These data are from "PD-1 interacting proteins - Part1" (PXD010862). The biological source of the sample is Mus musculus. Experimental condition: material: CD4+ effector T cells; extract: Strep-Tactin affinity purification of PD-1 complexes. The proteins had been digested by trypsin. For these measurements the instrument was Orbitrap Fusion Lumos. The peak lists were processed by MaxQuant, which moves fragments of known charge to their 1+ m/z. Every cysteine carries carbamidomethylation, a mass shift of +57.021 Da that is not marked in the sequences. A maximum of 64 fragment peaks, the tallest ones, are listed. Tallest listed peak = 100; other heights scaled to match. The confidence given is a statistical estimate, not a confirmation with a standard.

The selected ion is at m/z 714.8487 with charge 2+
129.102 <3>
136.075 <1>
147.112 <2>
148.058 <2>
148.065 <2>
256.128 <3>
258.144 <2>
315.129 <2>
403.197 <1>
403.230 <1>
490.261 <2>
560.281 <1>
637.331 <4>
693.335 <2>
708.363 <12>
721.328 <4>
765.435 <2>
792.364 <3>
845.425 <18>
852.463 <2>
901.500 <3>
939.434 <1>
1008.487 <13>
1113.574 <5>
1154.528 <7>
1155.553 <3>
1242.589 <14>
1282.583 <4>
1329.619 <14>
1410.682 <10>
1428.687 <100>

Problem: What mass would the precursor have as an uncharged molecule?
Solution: Mass (neutral) 1427.683 Da, computed as (m/z − 1.00728) × 2.

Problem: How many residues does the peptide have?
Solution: Peptide length = 13 residues.

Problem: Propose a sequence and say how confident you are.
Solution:
1) VSSFYHAFSGAQK	99%

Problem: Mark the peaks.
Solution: 1428.687 -> precursor, 845.425 -> y8, 1242.589 -> y11, 1329.619 -> y12, 1008.487 -> y9, 708.363 -> y7, 1154.528 -> b11, 1282.583 -> b12, 637.331 -> y6, 721.328 -> b6, 1155.553 -> y10, 129.102 -> y1-18, 792.364 -> b7, 256.128 -> b3-18, 490.261 -> y5, 147.112 -> y1, 258.144 -> y2-17, 693.335 -> a6, 939.434 -> b8, 403.197 -> b4-18, 403.230 -> y4, 136.075 -> imm. Y

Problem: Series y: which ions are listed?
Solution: y1, y4, y5, y6, y7, y8, y9, y10, y11 and y12.